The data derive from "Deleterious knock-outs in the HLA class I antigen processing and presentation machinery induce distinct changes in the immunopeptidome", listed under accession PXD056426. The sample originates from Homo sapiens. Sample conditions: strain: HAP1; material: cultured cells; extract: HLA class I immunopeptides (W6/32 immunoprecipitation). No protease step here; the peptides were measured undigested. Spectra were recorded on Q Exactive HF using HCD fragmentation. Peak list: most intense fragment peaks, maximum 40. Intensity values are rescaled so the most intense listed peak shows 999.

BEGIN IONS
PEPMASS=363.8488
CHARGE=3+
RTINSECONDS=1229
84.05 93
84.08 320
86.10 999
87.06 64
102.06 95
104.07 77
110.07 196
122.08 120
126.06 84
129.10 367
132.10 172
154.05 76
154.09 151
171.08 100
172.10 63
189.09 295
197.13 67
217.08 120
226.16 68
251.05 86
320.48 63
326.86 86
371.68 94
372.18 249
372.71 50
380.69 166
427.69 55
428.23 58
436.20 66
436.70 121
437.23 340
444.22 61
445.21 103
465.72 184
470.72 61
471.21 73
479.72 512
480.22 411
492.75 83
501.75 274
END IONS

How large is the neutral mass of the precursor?
1088.525 Da; that is (m/z − 1.00728) times 3.

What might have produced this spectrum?
SEERDRANL
Confidence in the match: confident, 99%
Close rivals: none close

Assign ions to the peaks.
- 84.05: immonium E-H2O
- 86.10: immonium L/I
- 87.06: immonium N
- 102.06: immonium E
- 132.10: y1
- 189.09: a2
- 217.08: b2
- 372.71: y6++
- 428.23: y7-H2O++
- 437.23: y7++
- 470.72: b8-H2O++
- 471.21: b8-NH3++
- 479.72: b8++
- 492.75: y8-H2O++
- 501.75: y8++

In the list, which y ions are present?
y1, y6, y7 and y8.

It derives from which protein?
Cingulin-like protein 1 (CGNL1, Q0VF96), residues 1164 to 1172.